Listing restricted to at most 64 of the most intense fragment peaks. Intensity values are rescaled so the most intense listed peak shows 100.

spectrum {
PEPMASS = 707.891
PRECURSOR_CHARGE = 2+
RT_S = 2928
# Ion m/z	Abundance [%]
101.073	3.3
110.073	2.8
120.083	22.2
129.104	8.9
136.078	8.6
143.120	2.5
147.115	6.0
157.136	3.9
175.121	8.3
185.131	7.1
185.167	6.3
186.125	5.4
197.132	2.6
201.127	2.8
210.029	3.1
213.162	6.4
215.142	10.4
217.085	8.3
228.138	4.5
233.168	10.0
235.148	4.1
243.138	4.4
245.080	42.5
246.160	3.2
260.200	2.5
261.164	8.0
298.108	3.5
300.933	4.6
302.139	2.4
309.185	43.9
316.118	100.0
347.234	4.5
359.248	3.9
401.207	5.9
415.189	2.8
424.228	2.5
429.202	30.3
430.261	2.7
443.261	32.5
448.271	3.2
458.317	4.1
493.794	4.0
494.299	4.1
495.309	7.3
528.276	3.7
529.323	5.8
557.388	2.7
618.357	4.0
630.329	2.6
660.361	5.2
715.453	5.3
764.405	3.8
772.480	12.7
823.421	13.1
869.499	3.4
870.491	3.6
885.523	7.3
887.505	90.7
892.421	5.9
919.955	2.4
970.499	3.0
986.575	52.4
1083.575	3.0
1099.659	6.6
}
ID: DEALVN(deam)GSAVVLAR, probability 0.99
Modified residues: deamidation on N6; Bond coverage: 11 of 13; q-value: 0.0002; Stretches of unproven order: D1-E2, S8-A9
Fragment matches: 157.136 -> internal AL-CO | 175.121 -> y1 | 185.131 -> internal AL | 185.167 -> internal LV-CO | 213.162 -> internal LV | 217.085 -> a2 | 245.080 -> b2 | 246.160 -> y2 | 298.108 -> b3-H2O | 316.118 -> b3 | 359.248 -> y3 | 401.207 -> a4 | 429.202 -> b4 | 458.317 -> y4 | 493.794 -> y10²⁺ | 494.299 -> y10²⁺ M+1 | 528.276 -> b5 | 557.388 -> y5 | 715.453 -> y7 | 772.480 -> y8 | 869.499 -> y9-H2O | 870.491 -> y9-NH3 | 887.505 -> y9 | 986.575 -> y10 | 1099.659 -> y11

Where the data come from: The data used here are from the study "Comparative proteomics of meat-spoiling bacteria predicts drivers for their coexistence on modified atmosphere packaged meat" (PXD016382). The protease used was trypsin. The spectra come from Q Exactive HF-X, and fragmentation was by HCD.